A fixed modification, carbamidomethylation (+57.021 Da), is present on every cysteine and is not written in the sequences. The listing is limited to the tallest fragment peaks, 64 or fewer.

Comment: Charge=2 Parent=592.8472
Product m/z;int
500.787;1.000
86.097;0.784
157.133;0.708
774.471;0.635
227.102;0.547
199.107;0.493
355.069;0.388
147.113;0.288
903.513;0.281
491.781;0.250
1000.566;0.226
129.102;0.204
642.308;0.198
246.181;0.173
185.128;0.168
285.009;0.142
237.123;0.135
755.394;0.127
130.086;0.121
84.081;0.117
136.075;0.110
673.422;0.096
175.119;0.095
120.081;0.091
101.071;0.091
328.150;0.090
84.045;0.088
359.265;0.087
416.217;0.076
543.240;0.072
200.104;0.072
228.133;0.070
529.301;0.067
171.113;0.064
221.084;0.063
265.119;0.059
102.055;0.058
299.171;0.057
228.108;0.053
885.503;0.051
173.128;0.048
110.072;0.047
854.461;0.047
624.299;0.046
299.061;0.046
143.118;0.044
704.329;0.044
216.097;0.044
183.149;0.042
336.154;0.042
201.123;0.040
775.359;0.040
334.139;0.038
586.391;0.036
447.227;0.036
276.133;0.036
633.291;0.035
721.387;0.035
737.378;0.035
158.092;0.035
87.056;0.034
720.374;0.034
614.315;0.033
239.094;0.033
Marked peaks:
ion	m/z
y9++	500.787
imm. L/I	86.097
a2+	157.133
y7+	774.471
int PE	227.102
int PE-CO	199.107
y1+	147.113
y8+	903.513
y9-H2O++	491.781
y9+	1000.566
y1-H2O+	129.102
int PETSQV	642.308
y2+	246.181
b2+	185.128
y1-NH3+	130.086
imm. K-NH3	84.081
y6+	673.422
imm. Q	101.071
int PET	328.150
imm. E-H2O	84.045
y3+	359.265
int TSQV	416.217
int PETSQ	543.240
int QV	228.133
imm. E	102.055
int PE isotope	228.108
y8-H2O+	885.503
int SQ	216.097
y5+	586.391
Likeliest peptide: AIPETSQVIVK
Match confidence: confident, 99%
Mods: none
Chemical formula: C53H93N13O17
Error: -1.2 ppm
Cleavages seen: 8 of 10
Neutral mass: 1183.680 Da

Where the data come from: Experimental condition: organism: cyanobacterial consortium (Candidatus Phormidium alkaliphilum with heterotrophic bacteria); material: cell pellet; treatment: 13C-bicarbonate (2% 13C); setting: stirred photobioreactor, 16:8 h light:dark. Digested with trypsin. Mass spectrometer: Q Exactive. Fragmentation method: HCD.